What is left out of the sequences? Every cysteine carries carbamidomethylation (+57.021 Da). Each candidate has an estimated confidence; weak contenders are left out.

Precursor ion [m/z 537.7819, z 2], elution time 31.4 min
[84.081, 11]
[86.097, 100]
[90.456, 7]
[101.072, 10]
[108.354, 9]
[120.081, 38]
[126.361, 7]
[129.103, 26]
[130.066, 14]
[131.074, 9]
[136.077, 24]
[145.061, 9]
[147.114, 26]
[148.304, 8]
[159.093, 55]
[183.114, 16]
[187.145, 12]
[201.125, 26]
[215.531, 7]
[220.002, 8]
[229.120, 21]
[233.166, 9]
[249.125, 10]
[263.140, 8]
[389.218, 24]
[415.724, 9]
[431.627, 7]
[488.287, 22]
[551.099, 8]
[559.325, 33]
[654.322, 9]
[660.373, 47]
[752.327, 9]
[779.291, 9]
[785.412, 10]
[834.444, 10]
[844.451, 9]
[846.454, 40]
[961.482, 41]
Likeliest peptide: IDWTAVNQK (prob. 99%)
Formula: C48H75N13O15; Precursor mass error: -1.2 ppm; Explained intensity: 64%; Cleavages seen: 7 of 8; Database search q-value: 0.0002
Fragment annotation: 84.081 -> imm K-NH3 | 86.097 -> imm L/I | 101.072 -> imm Q | 129.103 -> y_1-H2O+ | 147.114 -> y_1+ | 159.093 -> imm W | 201.125 -> a_2+ | 229.120 -> b_2+ | 389.218 -> y_3+ | 488.287 -> y_4+ | 559.325 -> y_5+ | 660.373 -> y_6+ | 846.454 -> y_7+ | 961.482 -> y_8+

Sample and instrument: The sample is from Prevotella intermedia ATCC 25611 = DSM 20706. The sample: strain: ATCC 25611. Digestion enzyme: trypsin. Analysis was carried out on Orbitrap Fusion Lumos.